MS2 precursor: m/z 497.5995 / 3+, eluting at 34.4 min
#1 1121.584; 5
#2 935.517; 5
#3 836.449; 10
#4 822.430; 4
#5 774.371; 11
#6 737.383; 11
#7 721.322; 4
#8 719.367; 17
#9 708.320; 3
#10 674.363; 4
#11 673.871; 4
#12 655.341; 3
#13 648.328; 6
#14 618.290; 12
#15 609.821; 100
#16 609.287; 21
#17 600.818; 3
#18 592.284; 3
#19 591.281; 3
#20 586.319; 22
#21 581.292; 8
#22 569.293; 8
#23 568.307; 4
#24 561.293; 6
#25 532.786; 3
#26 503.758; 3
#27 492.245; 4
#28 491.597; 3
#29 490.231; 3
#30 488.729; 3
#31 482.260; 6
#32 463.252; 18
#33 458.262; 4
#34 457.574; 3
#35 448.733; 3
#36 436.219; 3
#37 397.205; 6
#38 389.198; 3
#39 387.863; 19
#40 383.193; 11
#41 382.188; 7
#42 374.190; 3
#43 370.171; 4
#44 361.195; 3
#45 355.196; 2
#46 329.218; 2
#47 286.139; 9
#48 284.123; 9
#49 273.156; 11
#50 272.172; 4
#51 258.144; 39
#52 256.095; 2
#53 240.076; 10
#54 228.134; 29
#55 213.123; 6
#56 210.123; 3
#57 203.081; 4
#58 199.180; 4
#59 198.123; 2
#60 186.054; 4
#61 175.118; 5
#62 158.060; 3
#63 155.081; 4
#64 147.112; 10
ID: (cam)-SKPGEVVKPDSYK, probability 80% / SK(cam)PGEVVKPDSYK, probability 5%
Protein match: Chaperone protein dnaJ 2 (ATJ2, P42825)
Position in protein: 304-316
Protein's organism: Arabidopsis thaliana
Measured neutral mass: 1489.777 Da
Identified fragments for the first candidate:
147.112 → y1
273.156 → b2
284.123 → internal PGE
286.139 → internal GEV
383.193 → internal PGEV
397.205 → y3
482.260 → internal PGEVV
491.597 → p-H2O 3+
532.786 → y9 2+
561.293 → y10 2+
591.281 → y5-H2O
600.818 → y11-H2O 2+
609.287 → y5
609.821 → y11 2+
655.341 → b6
673.871 → y12 2+
719.367 → y6-H2O
737.383 → y6
836.449 → y7
935.517 → y8
1121.584 → y10

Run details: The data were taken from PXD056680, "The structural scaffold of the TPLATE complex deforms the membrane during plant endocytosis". The sample was prepared from Arabidopsis thaliana. Protease for the digest: trypsin.